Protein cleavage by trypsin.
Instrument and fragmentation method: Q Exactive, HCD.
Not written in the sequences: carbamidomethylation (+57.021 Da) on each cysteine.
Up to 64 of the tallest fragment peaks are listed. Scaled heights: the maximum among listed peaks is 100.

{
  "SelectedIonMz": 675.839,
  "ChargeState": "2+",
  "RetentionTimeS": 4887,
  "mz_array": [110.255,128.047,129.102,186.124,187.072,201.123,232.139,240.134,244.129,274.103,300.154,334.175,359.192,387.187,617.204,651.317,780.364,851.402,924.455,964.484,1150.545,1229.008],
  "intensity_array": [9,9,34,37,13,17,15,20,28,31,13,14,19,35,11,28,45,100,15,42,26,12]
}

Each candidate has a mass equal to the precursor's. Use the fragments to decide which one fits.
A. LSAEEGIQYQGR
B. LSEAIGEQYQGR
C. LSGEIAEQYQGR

Which one? C, LSGEIAEQYQGR.

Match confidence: almost certain, 99%
Ions assigned: int GE (187.07), b2 (201.12), y2 (232.14), b3-H2O (240.13), int SGE (274.10), int GEI (300.15), a4 (359.19), b4 (387.19), y5 (651.32), y6 (780.36), y7 (851.40), y8 (964.48), y10 (1150.55)